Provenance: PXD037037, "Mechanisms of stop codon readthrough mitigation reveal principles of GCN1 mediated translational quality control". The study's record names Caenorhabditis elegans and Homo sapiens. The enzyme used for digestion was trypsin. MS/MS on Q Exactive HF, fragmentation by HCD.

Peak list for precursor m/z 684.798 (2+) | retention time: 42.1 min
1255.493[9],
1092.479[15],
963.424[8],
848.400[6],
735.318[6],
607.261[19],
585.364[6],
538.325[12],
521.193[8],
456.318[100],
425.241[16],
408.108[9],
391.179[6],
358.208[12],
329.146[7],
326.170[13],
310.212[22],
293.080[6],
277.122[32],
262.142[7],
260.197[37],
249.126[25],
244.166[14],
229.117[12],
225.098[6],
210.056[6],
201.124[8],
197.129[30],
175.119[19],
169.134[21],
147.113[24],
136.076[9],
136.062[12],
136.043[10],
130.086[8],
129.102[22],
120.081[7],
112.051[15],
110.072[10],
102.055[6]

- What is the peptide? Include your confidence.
  LM(diox)EDLQSEEDK
Probability correct: 0.90

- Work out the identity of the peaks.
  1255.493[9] [y10],
1092.479[15] [y9],
963.424[8] [y8],
848.400[6] [y7],
735.318[6] [y6],
607.261[19] [y5],
585.364[6] [?],
538.325[12] [?],
521.193[8] [b4],
456.318[100] [?],
425.241[16] [?],
408.108[9] [int M(diox)ED],
391.179[6] [y3],
358.208[12] [?],
329.146[7] [?],
326.170[13] [?],
310.212[22] [?],
293.080[6] [?],
277.122[32] [b2],
262.142[7] [y2],
260.197[37] [?],
249.126[25] [a2],
244.166[14] [?],
229.117[12] [?],
225.098[6] [?],
210.056[6] [?],
201.124[8] [?],
197.129[30] [?],
175.119[19] [?],
169.134[21] [?],
147.113[24] [y1],
136.076[9] [?],
136.062[12] [?],
136.043[10] [?],
130.086[8] [y1-NH3],
129.102[22] [y1-H2O],
120.081[7] [?],
112.051[15] [?],
110.072[10] [?],
102.055[6] [Imm-E]

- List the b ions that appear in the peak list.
  b2 and b4.

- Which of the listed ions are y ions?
  y1, y2, y3, y5, y6, y7, y8, y9 and y10.

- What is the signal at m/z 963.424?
  m/z 963.424 is due to y8, that is, the last 8 residues (DLQSEEDK), charge 1+.